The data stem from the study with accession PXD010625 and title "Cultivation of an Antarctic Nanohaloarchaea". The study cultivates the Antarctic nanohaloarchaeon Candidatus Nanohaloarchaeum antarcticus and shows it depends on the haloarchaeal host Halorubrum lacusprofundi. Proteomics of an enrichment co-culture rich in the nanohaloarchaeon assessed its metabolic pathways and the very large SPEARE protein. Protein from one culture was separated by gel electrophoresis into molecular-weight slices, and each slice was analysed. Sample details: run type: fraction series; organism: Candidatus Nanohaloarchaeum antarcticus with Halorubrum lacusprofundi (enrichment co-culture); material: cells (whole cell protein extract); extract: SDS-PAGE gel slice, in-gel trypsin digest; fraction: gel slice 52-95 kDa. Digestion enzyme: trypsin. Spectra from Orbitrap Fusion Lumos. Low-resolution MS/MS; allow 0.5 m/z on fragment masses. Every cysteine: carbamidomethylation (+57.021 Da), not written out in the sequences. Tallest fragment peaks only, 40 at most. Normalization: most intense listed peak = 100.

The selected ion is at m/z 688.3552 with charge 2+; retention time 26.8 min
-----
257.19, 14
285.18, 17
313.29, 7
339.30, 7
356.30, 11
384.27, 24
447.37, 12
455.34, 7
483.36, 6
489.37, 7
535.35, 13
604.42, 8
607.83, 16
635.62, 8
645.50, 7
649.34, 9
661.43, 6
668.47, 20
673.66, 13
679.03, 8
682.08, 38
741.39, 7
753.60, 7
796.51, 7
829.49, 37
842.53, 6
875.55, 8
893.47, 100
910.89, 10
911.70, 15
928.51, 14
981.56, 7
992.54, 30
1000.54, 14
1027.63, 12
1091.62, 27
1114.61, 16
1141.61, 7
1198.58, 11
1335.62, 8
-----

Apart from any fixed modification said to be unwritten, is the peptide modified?
Yes, it bears oxidation on M8.

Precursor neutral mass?
1374.696 Da, calculated as (m/z − 1.00728) × 2.

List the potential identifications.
{"AGGVVVPM[Oxidation]NPQYK": 0.99}

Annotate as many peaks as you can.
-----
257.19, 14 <a4>
285.18, 17 <b4>
313.29, 7 <?>
339.30, 7 <?>
356.30, 11 <a5>
384.27, 24 <b5>
447.37, 12 <y7++>
455.34, 7 <a6>
483.36, 6 <b6>
489.37, 7 <?>
535.35, 13 <y4>
604.42, 8 <?>
607.83, 16 <?>
635.62, 8 <?>
645.50, 7 <?>
649.34, 9 <y5>
661.43, 6 <?>
668.47, 20 <?>
673.66, 13 <?>
679.03, 8 <?>
682.08, 38 <?>
741.39, 7 <?>
753.60, 7 <?>
796.51, 7 <y6>
829.49, 37 <?>
842.53, 6 <?>
875.55, 8 <?>
893.47, 100 <y7>
910.89, 10 <?>
911.70, 15 <?>
928.51, 14 <?>
981.56, 7 <?>
992.54, 30 <y8>
1000.54, 14 <?>
1027.63, 12 <?>
1091.62, 27 <y9>
1114.61, 16 <?>
1141.61, 7 <?>
1198.58, 11 <?>
1335.62, 8 <?>
-----